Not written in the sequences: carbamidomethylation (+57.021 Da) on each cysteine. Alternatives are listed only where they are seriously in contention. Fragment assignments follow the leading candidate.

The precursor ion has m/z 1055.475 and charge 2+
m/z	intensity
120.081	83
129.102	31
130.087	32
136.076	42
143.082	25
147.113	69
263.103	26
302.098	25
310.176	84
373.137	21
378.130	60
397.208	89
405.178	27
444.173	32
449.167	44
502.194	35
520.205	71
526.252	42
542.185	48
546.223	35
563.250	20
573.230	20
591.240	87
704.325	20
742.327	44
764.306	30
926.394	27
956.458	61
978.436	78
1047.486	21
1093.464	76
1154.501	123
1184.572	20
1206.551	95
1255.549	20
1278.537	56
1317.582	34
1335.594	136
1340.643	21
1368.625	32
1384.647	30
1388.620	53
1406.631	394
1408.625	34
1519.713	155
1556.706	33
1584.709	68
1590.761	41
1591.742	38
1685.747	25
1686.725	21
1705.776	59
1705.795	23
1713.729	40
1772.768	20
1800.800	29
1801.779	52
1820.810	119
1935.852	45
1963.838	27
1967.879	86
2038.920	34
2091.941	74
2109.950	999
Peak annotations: y1 +K 147.11; y2 +Y 310.18; y3 +S 397.21; y4 +E 526.25; y6 +SE 742.33; y8 +TL 956.46; y10 +LD 1184.57; y11 +E[+21.9819] 1335.59; y12 +A 1406.63; y13 +I 1519.71; y14 +A 1590.76; y15 +D 1705.78; y16 +D 1820.81; y17 +F 1967.88; y18 +A 2038.92; b2 +AA 143.08; b4 +FD 405.18; b5 +D 520.21; b6 +A 591.24; b7 +I 704.33; b9 +AE[+21.9819] 926.39; b11 +LD 1154.50; b12 +T 1255.55; b13 +L 1368.63; b15 +SE 1584.71; b18 +ESY 1963.84; y1-H2O 129.10; y1-NH3 130.09; y11-H2O 1317.58; y12-H2O 1388.62; b5-H2O 502.19; b6-H2O 573.23; a6 563.25; a13 1340.64; a15 1556.71; a18 1935.85; precursor 2109.95; int. FD 263.10; int. DDA 302.10; int. FDD 378.13; int. AFDD 449.17; Imm-F 120.08; Imm-Y 136.08
Candidate sequences:
1. AAFDDAIAELDTLSEESYK with a sodium ion in place of a proton (+21.982 Da) (unlocalised), strong

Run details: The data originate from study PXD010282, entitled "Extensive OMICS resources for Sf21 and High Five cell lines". The study covers Spodoptera frugiperda and Trichoplusia ni. Conditions of this sample: strain: High Five; material: cells; extract: tryptic peptides, high pH reversed-phase prefractionated; method: MaxQuant Andromeda peak list, HCD FTMS. Digestion of the proteins employed trypsin. These are deconvoluted peaks, so an ion of higher charge, the precursor included, can appear at its 1+ m/z.